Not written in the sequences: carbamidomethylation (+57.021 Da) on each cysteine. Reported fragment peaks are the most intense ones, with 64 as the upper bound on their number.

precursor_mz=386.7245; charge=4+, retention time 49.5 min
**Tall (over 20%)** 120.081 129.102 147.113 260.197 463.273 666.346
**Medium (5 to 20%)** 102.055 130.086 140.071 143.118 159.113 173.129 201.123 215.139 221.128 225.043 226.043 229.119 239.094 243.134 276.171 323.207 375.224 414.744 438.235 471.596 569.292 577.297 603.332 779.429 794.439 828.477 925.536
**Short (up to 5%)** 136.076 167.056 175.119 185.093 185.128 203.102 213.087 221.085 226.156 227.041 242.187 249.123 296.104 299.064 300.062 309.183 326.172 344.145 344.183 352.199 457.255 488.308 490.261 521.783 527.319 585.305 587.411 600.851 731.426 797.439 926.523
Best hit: LETFKPPKDIDLK
How sure: 99%
PTMs: none
Elemental formula: C72H118N16O21
Calculated mass: 1542.8657 Da
Mass error: +2.0 ppm
Matched intensity: 76%
Bond coverage: 11 of 12
Protein: U3 small nucleolar RNA-associated protein 25 homolog (UTP25, Q68CQ4)
Position in protein: 233-245
Species: Homo sapiens
What each peak is: 102.055 E immonium; 120.081 F immonium; 129.102 y1-H2O; 130.086 y1-NH3; 147.113 y1; 201.123 int DI-CO; 215.139 a2; 221.128 int TF-CO; 226.156 int KP; 229.119 int DI; 242.187 y2-H2O; 243.134 b2; 249.123 int TF; 260.197 y2; 276.171 int FK; 309.183 y8^3+; 323.207 int KPP; 326.172 b3-H2O; 344.145 int DID; 344.183 b3; 375.224 y3; 414.744 y7^2+; 438.235 int PPKD; 463.273 y8^2+; 488.308 y4; 527.319 y9^2+; 569.292 int PKDID; 600.851 y10^2+; 603.332 y5; 666.346 int PPKDID; 731.426 y6; 828.477 y7; 925.536 y8

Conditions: Sample organism: Homo sapiens. Digestion was done with trypsin. The data were collected using HCD fragmentation.